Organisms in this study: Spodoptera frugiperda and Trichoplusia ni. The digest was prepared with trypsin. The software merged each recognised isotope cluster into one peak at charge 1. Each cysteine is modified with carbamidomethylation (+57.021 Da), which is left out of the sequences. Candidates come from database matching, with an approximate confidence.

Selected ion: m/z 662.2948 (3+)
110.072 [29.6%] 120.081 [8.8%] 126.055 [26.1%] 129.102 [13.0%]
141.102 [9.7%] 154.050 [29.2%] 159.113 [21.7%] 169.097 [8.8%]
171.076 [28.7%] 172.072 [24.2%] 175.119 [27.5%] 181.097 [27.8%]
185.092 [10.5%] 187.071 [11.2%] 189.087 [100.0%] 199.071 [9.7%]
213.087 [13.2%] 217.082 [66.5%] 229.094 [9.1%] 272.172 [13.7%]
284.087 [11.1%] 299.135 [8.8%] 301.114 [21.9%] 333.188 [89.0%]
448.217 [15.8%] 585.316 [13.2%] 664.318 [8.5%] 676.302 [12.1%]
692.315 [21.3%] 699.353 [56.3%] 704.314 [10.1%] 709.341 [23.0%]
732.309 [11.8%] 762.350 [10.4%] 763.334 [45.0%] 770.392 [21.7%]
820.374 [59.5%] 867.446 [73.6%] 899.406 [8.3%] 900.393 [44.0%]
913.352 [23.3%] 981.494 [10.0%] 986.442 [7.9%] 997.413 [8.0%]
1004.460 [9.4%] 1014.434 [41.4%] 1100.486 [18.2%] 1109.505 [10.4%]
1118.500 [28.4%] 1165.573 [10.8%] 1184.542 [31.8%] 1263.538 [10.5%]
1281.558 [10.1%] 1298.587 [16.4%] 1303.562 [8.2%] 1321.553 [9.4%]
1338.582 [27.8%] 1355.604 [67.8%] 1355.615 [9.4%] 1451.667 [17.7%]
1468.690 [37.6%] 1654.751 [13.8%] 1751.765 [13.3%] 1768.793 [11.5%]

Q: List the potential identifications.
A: {"SENGELGNGLNHSNNN(+0.98)GTR": "very high"}

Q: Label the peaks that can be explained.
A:
imm H: 110.072
NG internal: 172.072
y1: 175.119
GE internal: 187.071
a2: 189.087
b2-H2O: 199.071
b2: 217.082
NN internal: 229.094
ENG internal: 301.114
y3: 333.188
y4: 448.217
y6: 676.302
y7: 763.334
y8: 900.393
y9-NH3: 997.413
y9: 1014.434
y10-H2O: 1109.505
y11: 1184.542
y12-NH3: 1281.558
y12: 1298.587
y13-NH3: 1338.582
y13: 1355.604
y14-NH3: 1451.667
y14: 1468.690
y16: 1654.751
y17-NH3: 1751.765
y17: 1768.793

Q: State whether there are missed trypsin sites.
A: It has none.